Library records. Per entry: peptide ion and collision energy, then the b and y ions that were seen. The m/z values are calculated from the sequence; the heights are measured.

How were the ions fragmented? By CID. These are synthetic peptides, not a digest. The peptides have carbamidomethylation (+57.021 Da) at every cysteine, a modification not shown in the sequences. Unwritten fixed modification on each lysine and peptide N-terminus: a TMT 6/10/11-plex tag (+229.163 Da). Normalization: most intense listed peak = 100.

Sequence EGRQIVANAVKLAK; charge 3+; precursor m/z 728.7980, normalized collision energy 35
350.701=2(b4++) 359.213=8(b1) 376.276=45(y1)
407.243=4(b5++) 416.234=4(b2) 447.313=43(y2)
456.777=6(b6++) 459.331=31(y4++) 492.295=4(b7++)
508.865=24(y5++) 544.384=20(y6++) 549.317=26(b8++)
560.397=49(y3) 572.335=22(b3) 584.835=57(b9++)
601.405=16(y7++) 634.370=27(b10++) 636.924=24(y8++)
686.458=29(y9++) 700.394=69(b4) 743.000=6(y10++)
807.029=24(y11++) 812.999=76(b11++) 813.478=57(b5)
869.541=63(b12++) 885.080=8(y12++) 905.059=29(b13++)
912.546=6(b6) 913.591=43(y13++) 917.655=39(y4)
983.584=14(b7) 1016.723=100(y5) 1087.760=6(y6)
1097.626=10(b8) 1168.664=8(b9) 1201.803=4(y7)
1267.732=12(b10) 1272.840=4(y8)

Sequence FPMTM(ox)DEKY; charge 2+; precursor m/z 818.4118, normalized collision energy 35
377.239=86(b1) 474.291=2(b2) 516.249=1(y6++)
539.339=33(y2) 581.770=1(y7++) 605.332=9(b3)
630.296=27(y8++) 668.382=89(y3) 706.380=9(b4)
727.875=47(b8++) 783.409=10(y4) 853.415=2(b5)
930.444=5(y5) 968.442=48(b6) 1031.492=9(y6)
1097.484=11(b7) 1162.532=3(y7) 1259.585=100(y8)

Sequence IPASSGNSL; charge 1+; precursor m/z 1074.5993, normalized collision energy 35
343.254=9(b1) 477.230=2(y5) 511.344=6(b3)
564.262=3(y6) 598.376=6(b4) 685.408=4(b5)
732.352=100(y8) 742.430=3(b6) 856.473=13(b7)
943.505=24(b8)

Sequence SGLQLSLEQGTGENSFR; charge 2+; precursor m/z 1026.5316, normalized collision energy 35
317.202=4(b1) 322.187=2(y2) 374.224=16(b2)
409.219=4(y3) 487.308=34(b3) 523.262=31(y4)
615.366=100(b4) 619.294=1(y11++) 652.305=4(y5)
662.810=2(y12++) 709.326=20(y6) 728.450=60(b5)
810.374=12(y7) 815.482=46(b6) 867.396=44(y8)
868.434=12(y16++) 928.567=38(b7) 995.454=78(y9)
1057.609=68(b8) 1124.497=45(y10) 1185.668=29(b9)
1237.581=28(y11) 1242.689=12(b10) 1324.613=99(y12)
1343.737=13(b11) 1400.758=4(b12) 1437.697=52(y13)
1529.801=23(b13) 1565.755=23(y14) 1643.844=6(b14)
1678.839=6(y15) 1730.876=3(b15) 1735.861=10(y16)
1877.944=11(b16)

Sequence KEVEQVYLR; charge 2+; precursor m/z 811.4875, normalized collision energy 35
288.203=2(y2) 451.266=8(y3) 472.794=26(b4++)
536.824=100(b5++) 550.335=7(y4) 586.358=94(b6++)
587.428=34(b1) 667.890=85(b7++) 678.393=62(y5)
716.471=39(b2) 724.432=33(b8++) 815.539=11(b3)
906.504=39(y7) 944.582=59(b4) 1035.547=29(y8)
1072.640=24(b5) 1171.709=22(b6) 1334.772=22(b7)
1447.856=33(b8)